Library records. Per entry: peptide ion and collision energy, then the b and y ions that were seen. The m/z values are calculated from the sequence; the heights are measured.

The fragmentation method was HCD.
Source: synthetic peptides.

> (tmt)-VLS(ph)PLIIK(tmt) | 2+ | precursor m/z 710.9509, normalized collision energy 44
329.239	100	b1
376.276	69	y1
442.323	31	b2
489.360	50	y2
602.444	23	y3
715.528	6	y4
812.581	20	y5

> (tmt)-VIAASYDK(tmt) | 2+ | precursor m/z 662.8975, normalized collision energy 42
329.239	100	b1
376.276	100	y1
442.323	48	b2
491.303	20	y2
513.360	40	b3
584.397	24	b4
654.366	11	y3
671.429	15	b5
741.398	19	y4
812.435	17	y5
834.492	3	b6
883.472	19	y6
949.519	9	b7
996.556	11	y7

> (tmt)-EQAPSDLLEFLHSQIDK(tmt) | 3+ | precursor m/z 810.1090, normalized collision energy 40
359.213	15	b1
376.276	55	y1
478.772	13	y6(2+)
487.271	27	b2
491.303	26	y2
558.308	62	b3
604.387	24	y3
732.445	21	y4
742.393	5	b5
805.425	1	b12(2+)
819.477	62	y5
848.941	2	b13(2+)
857.420	100	b6
936.009	1	y14(2+)
956.536	26	y6
969.512	3	b15(2+)
970.504	58	b7
1027.026	1	b16(2+)
1069.620	7	y7
1083.588	18	b8
1212.631	36	b9
1216.689	3	y8
1345.731	3	y9
1359.699	17	b10
1472.783	8	b11

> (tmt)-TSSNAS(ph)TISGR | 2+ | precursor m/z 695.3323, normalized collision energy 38
175.119	100	y1
232.140	30	y2
319.172	58	y3
331.218	79	b1
418.250	36	b2
432.257	24	y4
505.282	33	b3
533.304	54	y5
619.325	52	b4
690.362	29	b5

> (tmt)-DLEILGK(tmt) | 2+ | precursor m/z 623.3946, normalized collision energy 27
345.197	72	b1
376.276	20	y1
433.297	90	y2
458.281	40	b2
546.381	84	y3
587.324	100	b3
659.465	58	y4
700.408	61	b4
788.508	23	y5
813.492	43	b5
870.513	11	b6
901.592	35	y6

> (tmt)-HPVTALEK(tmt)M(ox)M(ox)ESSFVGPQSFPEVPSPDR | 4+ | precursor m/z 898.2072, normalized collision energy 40
175.119	33	y1
282.179	3	b3(2+)
286.145	2	y5(2+)
332.703	5	b4(2+)
367.229	70	b1
368.221	16	b5(2+)
387.199	8	y3
424.763	2	b6(2+)
445.611	4	b8(3+)
448.727	3	y8(2+)
464.282	3	b2
474.231	6	y4
489.285	2	b7(2+)
494.623	2	b9(3+)
563.350	9	b3
571.283	49	y5
586.649	2	b11(3+)
615.660	2	b12(3+)
664.398	6	b4
667.913	13	b8(2+)
670.352	30	y6
735.435	7	b5
741.431	3	b9(2+)
799.394	7	y7
848.519	6	b6
896.447	100	y8
966.502	5	b13(2+)
977.562	6	b7
1040.036	6	b14(2+)
1043.516	13	y9
1089.571	4	b15(2+)
1118.081	2	b16(2+)
1130.548	17	y10
1258.606	2	y11
1355.659	3	y12
1412.680	8	y13

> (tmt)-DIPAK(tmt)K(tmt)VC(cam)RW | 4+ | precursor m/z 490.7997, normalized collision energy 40
205.097	7	y1
345.197	100	b1
361.198	5	y2
445.609	1	y6(3+)
447.634	78	b6(3+)
458.281	62	b2
469.288	2	y7(3+)
480.657	46	b7(3+)
489.281	4	y5(2+)
492.318	13	b5(2+)
501.639	37	y8(3+)
521.229	6	y3
534.000	45	b8(3+)
539.334	96	y9(3+)
555.334	2	b3
586.034	2	b9(3+)
620.297	5	y4
626.371	4	b4
703.429	2	y7(2+)
751.955	12	y8(2+)
800.497	1	b8(2+)
977.555	1	y5

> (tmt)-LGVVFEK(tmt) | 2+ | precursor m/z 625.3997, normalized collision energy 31
343.254	67	b1
376.276	47	y1
400.276	31	b2
499.344	64	b3
505.318	24	y2
598.413	60	b4
652.387	75	y3
745.481	25	b5
751.455	78	y4
850.524	18	y5
874.524	27	b6
907.545	100	y6

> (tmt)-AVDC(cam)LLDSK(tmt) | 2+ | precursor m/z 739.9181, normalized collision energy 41
301.207	81	b1
376.276	21	y1
400.276	28	b2
463.308	100	y2
515.303	87	b3
578.335	27	y3
675.333	46	b4
691.419	18	y4
788.417	26	b5
804.503	8	y5
901.501	11	b6
964.534	13	y6
1016.528	27	b7
1079.560	7	y7
1103.560	2	b8
1178.629	4	y8

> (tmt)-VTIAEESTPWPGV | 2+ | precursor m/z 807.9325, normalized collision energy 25
272.160	100	y3
329.239	1	b1
458.240	2	y4
543.370	2	b3
555.293	15	y5
614.407	2	b4
656.340	1	y6
743.450	4	b5
872.493	6	b6
959.525	6	b7
1060.572	33	b8
1157.625	1	b9
1343.704	40	b10

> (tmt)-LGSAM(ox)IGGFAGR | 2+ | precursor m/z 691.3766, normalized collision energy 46
175.119	83	y1
232.140	19	y2
303.178	20	y3
343.254	56	b1
400.276	39	b2
448.226	15	y9(2+)
450.246	12	y4
487.308	67	b3
507.267	18	y5
558.345	100	b4
564.289	34	y6
677.373	33	y7
705.380	20	b5
875.486	2	b7
932.507	3	b8

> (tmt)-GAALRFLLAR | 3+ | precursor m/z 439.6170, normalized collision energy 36
120.081	34	imm F
175.119	86	y1
246.156	18	y2
287.192	6	b1
349.729	37	b5(2+)
358.229	31	b2
359.240	47	y3
388.250	5	y6(2+)
423.263	21	b6(2+)
429.266	100	b3
444.793	3	y7(2+)
472.324	44	y4
479.805	50	b7(2+)
480.311	27	y8(2+)
515.830	6	y9(2+)
536.347	53	b8(2+)
542.350	28	b4
571.866	36	b9(2+)
619.393	72	y5
698.451	2	b5
958.604	7	b7
959.615	4	y8

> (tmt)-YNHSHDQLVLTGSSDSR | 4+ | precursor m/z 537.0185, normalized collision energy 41
175.119	26	y1
262.151	62	y2
322.671	3	b3(2+)
328.489	2	b6(3+)
366.187	2	b4(2+)
371.175	7	b7(3+)
377.178	6	y3
393.234	4	b1
434.717	13	b5(2+)
464.210	8	y4
492.230	71	b6(2+)
501.246	12	y14(3+)
507.276	12	b2
551.242	9	y5
556.260	100	b7(2+)
608.263	29	y6
612.802	31	b8(2+)
644.335	15	b3
662.336	4	b9(2+)
709.311	22	y7
731.367	18	b4
822.395	10	y8
983.453	6	b6